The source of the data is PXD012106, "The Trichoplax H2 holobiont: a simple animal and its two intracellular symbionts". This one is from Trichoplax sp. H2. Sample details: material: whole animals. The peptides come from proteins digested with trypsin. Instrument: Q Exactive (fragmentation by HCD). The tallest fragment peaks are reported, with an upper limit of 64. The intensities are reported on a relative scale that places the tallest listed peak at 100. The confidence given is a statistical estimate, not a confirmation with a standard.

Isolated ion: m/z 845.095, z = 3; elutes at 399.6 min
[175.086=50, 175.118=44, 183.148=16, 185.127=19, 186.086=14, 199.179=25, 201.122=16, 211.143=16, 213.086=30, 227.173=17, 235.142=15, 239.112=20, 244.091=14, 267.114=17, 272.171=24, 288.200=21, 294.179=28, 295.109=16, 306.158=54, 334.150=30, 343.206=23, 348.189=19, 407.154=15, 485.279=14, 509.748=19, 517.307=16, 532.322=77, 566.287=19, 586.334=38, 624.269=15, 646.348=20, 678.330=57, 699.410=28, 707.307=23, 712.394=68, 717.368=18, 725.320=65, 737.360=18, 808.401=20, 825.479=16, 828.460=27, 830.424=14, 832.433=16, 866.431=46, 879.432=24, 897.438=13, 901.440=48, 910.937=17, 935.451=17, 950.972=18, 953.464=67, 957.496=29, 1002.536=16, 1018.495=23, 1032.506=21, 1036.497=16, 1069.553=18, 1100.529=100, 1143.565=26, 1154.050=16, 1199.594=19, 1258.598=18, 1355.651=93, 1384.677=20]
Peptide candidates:
  THAQDATPLTLGQVFSGYETQLR [confident, 99%]
Mods: none
Elemental formula: C111H173N31O37
Observed mass: 2532.263 Da
Labelled peaks: 1100.529 -> y9; 953.464 -> y8; 725.320 -> b7; 866.431 -> y7; 175.118 -> y1; 1018.495 -> b10-H2O; 707.307 -> b7-H2O; 288.200 -> y2; 1384.677 -> y12; 646.348 -> y5; 239.112 -> b2; 1199.594 -> y10; 509.748 -> b10-H2O++; 566.287 -> b11-H2O++; 717.368 -> b14++; 935.451 -> b9; 517.307 -> y4; 1036.497 -> b10; 624.269 -> b6